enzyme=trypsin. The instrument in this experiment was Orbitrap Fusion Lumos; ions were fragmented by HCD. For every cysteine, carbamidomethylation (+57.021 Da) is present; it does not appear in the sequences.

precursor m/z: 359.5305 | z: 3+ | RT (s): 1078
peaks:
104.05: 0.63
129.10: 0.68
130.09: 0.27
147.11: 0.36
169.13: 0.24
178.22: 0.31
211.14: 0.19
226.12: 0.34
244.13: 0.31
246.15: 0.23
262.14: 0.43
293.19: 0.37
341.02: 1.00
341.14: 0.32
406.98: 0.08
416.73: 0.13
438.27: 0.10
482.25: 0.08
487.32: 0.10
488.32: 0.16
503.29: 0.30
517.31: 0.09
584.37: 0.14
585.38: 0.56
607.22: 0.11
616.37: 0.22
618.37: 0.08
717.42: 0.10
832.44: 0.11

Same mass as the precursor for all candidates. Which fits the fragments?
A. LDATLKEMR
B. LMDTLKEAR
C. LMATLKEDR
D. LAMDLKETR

B
Matched b and y ions stand at 1 for A, 7 for B, 3 for C and 1 for D.

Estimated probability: 0.99
Peak labels: 104.05 is imm(M) | 503.29 is y4 | 246.15 is y2 | 616.37 is y5 | 416.73 is y7^2 | 832.44 is y7 | 717.42 is y6 | 482.25 is y8^2